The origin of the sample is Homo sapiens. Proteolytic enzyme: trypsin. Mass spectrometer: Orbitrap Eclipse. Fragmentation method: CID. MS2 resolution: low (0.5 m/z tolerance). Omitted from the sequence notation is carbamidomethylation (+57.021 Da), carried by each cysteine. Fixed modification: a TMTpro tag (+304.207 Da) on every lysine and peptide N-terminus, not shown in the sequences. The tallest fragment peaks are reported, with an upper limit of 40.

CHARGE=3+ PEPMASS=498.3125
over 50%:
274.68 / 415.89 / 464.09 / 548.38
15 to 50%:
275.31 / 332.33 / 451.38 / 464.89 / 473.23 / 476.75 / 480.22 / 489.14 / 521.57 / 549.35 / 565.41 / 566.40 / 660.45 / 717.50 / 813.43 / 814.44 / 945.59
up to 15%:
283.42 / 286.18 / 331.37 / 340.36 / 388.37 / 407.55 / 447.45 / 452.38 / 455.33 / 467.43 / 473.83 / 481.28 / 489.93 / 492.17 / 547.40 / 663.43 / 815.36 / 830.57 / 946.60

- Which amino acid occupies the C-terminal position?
  That is lysine (K).

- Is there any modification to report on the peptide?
  The answer is no.

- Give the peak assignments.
  451.38 [y1 +K]; 548.38 [y2 +P]; 663.43 [y3 +D]; 332.33 [y3^2]; 547.40 [b2 +EI]; 660.45 [b3 +L]; 717.50 [b4 +G]; 830.57 [b5 +L]; 415.89 [b5^2]; 945.59 [b6 +D]; 473.23 [b6^2]; 521.57 [y7-H2O^2 or b7^2]; 452.38 [y1 13C]; 549.35 [y2 13C]

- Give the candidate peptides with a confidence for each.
  EILGLDPK
Probability: 99%

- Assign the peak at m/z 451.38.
  Ion: y1. m/z: 451.38. Corresponds to the last residue (K), charge 1+.

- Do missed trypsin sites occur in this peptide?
  No missed cleavages.